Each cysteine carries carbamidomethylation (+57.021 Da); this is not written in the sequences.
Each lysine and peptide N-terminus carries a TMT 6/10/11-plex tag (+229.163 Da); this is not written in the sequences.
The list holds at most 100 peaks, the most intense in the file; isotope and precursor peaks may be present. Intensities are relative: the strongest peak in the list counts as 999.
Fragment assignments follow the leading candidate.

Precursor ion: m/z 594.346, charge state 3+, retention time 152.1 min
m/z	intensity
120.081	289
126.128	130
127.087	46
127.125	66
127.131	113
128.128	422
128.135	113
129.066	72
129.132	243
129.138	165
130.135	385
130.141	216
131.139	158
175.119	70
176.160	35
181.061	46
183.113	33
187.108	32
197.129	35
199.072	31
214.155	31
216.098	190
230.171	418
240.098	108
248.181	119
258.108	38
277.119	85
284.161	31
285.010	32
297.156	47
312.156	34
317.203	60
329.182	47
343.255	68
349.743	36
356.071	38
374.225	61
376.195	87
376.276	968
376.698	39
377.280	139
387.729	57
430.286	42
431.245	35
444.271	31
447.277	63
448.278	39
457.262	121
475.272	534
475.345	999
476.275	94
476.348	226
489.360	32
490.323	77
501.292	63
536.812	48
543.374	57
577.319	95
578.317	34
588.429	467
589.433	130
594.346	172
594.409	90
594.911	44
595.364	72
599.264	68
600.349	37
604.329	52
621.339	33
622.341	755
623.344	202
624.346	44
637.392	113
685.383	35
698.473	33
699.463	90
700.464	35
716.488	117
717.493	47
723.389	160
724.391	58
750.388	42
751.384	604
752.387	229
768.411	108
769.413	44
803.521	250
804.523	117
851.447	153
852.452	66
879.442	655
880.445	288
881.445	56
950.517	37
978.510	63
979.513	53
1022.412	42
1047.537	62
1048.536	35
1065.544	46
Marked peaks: 376.28 y1 +K, 475.35 y2 +V, 588.43 y3 +L, 716.49 y4 +Q, 803.52 y5 +S, 317.20 b1 +S, 374.23 b2 +G, 475.27 b3 +T, 622.34 b4 +F, 751.38 b5 +E, 879.44 b6 +Q, 978.51 b7 +V, 1065.54 b8 +S, 698.47 y4-H2O, 699.46 y4-NH3, 457.26 b3-H2O, 604.33 b4-H2O, 1047.54 b8-H2O, 447.28 a3, 723.39 a5, 851.45 a6, 950.52 a7, 594.35 prec+++, 187.11 int(VS), 216.10 int(SQ), 240.10 int(EQ-H2O), 258.11 int(EQ), 277.12 int(FE), 329.18 int(SQL), 120.08 imm F, 230.17 whole tag, 126.13 tag reporter, 127.13 tag reporter, 127.13 tag reporter, 128.13 tag reporter, 128.14 tag reporter, 129.13 tag reporter, 129.14 tag reporter, 130.14 tag reporter, 130.14 tag reporter, 131.14 tag reporter, 377.28 y1 isotope, 448.28 a3 isotope, 476.28 b3 isotope, 476.35 y2 isotope, 589.43 y3 isotope, 623.34 b4 isotope, 624.35 b4 2nd isotope, 700.46 y4-NH3 isotope, 717.49 y4 isotope, 724.39 a5 isotope, 752.39 b5 isotope, 804.52 y5 isotope, 852.45 a6 isotope, 880.45 b6 isotope, 881.45 b6 2nd isotope, 979.51 b7 isotope, 1048.54 b8-H2O isotope
Candidate: SGTFEQVSQLVK (almost certain, 99%)
Monoisotopic mass: 1780.0136 Da
Backbone bonds with an ion: 11 of 11
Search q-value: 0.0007
Protein match: Vitamin D-binding protein (GC, P02774)
Species: Homo sapiens
Precursor neutral mass: 1780.016 Da
Specificity: one end was not made by the enzyme
Order not shown by the fragments: none

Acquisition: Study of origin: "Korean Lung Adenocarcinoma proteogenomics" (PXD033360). The sample comes from Homo sapiens. Conditions of this sample: material: lung tissue; clinical group: never-smoker lung adenocarcinoma without EGFR or ALK alteration; extract: tryptic peptides, high-pH reversed-phase fraction, global proteome; fraction: 7. Proteolysis was carried out with trypsin. The spectra come from Q Exactive, and fragmentation was by HCD.